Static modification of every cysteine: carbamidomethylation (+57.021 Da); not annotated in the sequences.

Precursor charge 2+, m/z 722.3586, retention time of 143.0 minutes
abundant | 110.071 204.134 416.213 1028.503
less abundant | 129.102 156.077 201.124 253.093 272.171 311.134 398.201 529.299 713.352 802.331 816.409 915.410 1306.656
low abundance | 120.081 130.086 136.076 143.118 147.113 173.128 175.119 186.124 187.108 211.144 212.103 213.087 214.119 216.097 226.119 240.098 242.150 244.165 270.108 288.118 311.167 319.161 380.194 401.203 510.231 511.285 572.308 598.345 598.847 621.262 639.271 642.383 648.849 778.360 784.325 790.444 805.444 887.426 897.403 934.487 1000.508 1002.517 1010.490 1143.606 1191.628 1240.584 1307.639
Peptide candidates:
#1 HN(deam)GSLEYLLPDGK - confident, 99%
Mods: deamidation on N2
Theoretical neutral mass: 1442.7042 Da
Intensity explained: 74%
Bond coverage: 10 of 12
Order taken from the database: G3-L5
Peak annotations:
m/z 416.213: y4
m/z 110.071: immonium H
m/z 1028.503: b9
m/z 204.134: y2
m/z 253.093: b2
m/z 529.299: y5
m/z 713.352: prec-H2O^2+
m/z 311.134: b6-H2O^2+
m/z 129.102: y1-H2O
m/z 398.201: y4-H2O
m/z 1306.656: y12
m/z 802.331: b7
m/z 201.124: SL internal
m/z 1191.628: y11
m/z 147.113: y1
m/z 1010.490: b9-H2O
m/z 186.124: y2-H2O
m/z 1000.508: a9
m/z 897.403: b8-H2O
m/z 319.161: y3
m/z 173.128: SL-CO internal
m/z 270.108: PDG internal
m/z 784.325: b7-H2O
m/z 639.271: b6
m/z 1240.584: b11
m/z 136.076: immonium Y
m/z 642.383: y6
m/z 213.087: PD internal
m/z 511.285: y5-H2O
m/z 621.262: b6-H2O
m/z 805.444: y7
m/z 130.086: y1-NH3
m/z 510.231: b5
m/z 187.108: y2-NH3
m/z 934.487: y8
m/z 211.144: LP internal

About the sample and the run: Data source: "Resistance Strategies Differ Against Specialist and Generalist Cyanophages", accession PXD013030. Proteins extracted in 2% SDC with sonication, reduced, alkylated and digested twice with trypsin, desalted on C18 tips; label-free reverse-phase nanoLC (180 min gradient) on a Q Exactive Plus, positive mode, top-10 HCD. Experimental condition: organism: Synechococcus; treatment: cyanophage infection. Digested with trypsin. Dissociation method: HCD.